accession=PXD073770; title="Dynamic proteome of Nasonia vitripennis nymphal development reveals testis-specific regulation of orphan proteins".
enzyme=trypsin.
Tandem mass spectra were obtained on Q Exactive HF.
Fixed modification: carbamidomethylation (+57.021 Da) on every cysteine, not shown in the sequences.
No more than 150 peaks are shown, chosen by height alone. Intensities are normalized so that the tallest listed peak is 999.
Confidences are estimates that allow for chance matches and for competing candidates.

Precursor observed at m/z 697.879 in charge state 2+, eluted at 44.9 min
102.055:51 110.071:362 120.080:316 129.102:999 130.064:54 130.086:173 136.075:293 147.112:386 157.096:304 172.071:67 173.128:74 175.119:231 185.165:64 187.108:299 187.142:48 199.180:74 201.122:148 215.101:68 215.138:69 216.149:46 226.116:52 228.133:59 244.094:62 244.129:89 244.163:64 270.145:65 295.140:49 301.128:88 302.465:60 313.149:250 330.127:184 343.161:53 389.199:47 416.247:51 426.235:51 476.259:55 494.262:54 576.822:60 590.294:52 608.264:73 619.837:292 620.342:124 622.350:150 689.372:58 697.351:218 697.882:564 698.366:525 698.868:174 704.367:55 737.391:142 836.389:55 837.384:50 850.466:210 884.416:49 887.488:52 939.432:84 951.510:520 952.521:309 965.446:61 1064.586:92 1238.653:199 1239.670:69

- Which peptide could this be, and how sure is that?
  GVSSITLDKEAFK
How sure: secure, 99%

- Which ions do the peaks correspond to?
  129.102 = a2; 697.882 = precursor^2+; 951.510 = y8; 147.112 = y1; 120.080 = immonium F; 952.521 = y8 isotope; 157.096 = b2; 187.108 = int. VS; 619.837 = y11^2+; 313.149 = b4-H2O; 850.466 = y7; 1238.653 = y11; 130.086 = y1-NH3; 622.350 = y5; 201.122 = int. SI; 737.391 = y6; 620.342 = y11^2+ isotope; 1064.586 = y9; 244.129 = b3; 173.128 = int. SI-CO; 215.138 = int. IT; 689.372 = precursor-NH3^2+; 476.259 = y8^2+; 494.262 = y4; 226.116 = b3-H2O; 102.055 = immonium E; 426.235 = b5-H2O; 187.142 = int. IT-CO; 389.199 = int. SSIT

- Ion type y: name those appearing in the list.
  y1, y4, y5, y6, y7, y8, y9 and y11.